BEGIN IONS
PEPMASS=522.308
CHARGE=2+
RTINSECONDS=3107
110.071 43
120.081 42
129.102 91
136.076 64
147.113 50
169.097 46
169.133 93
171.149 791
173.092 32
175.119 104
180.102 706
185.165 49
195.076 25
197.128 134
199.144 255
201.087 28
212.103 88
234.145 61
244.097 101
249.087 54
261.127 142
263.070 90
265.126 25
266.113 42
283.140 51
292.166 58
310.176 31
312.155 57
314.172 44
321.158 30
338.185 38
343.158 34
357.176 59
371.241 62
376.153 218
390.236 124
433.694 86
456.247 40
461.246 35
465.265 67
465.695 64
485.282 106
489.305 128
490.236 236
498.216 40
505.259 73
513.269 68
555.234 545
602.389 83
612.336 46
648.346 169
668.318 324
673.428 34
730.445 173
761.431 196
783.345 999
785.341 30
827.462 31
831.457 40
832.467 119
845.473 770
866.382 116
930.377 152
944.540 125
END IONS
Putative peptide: VVDGAIVGVSK
Confidence: secure
Other possibilities: n/a
Modifications: none
Formula: C46H82N12O15
Matched intensity: 32%
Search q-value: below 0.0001
Order not fixed by the main ion series: G8-V9
Matched peaks:
y1-18: 129.102
y1: 147.113
a2: 171.149
b2: 199.144
y2: 234.145
b3: 314.172
internal VDGA: 343.158
internal DGAI: 357.176
y4: 390.236
y5: 489.305
y6: 602.389
y7: 673.428
y8: 730.445
y9-18: 827.462
y9: 845.473
y10: 944.540
Probable co-eluting peptide: LM(+15.99)DIGC(+57.02)YR/2 at m/z 522.24, with y1 175.119, b2 261.127, b3 376.153, y3 498.216, y4 555.234, y5 668.318, y6 783.345, y7 930.377

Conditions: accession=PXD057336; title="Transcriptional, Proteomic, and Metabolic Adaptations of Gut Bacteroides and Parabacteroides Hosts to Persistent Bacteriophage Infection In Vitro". Pellets and lyophilized supernatants were lysed in SDS/TEAB, reduced with DTT, alkylated with IAA and trypsin-digested on S-Trap columns. 1D nanoLC-MS/MS ran on a 75 cm C18 column with a 140 min gradient on an Orbitrap Exploris 480, top-15 DDA. The proteins underwent trypsin digestion. Spectra were acquired by HCD fragmentation; the instrument was Orbitrap Exploris 480.